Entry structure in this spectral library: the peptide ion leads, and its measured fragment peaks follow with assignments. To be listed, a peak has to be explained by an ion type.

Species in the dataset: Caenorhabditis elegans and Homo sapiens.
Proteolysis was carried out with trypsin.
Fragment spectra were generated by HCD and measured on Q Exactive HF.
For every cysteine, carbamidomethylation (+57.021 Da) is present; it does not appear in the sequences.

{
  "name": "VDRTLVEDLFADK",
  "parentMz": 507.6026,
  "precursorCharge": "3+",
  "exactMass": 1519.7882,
  "peak_list": [[120.081, 1000, "imm F"], [585.333, 805, "b5"], [333.175, 587, "y3"], [129.102, 474, "y1-18"], [480.246, 465, "y4"], [262.139, 436, "y2"], [130.086, 350, "y1-17"], [201.124, 295, "VE-28 internal"], [147.112, 280, "y1"], [557.337, 274, "a5"], [684.398, 274, "b6"], [708.355, 268, "y6"], [593.326, 208, "y5"], [472.252, 198, "b4"], [229.118, 176, "VE internal"], [837.396, 161, "y7"], [928.479, 150, "b8"], [656.409, 122, "a6"]]
}
Assignment confidence: very high, 99%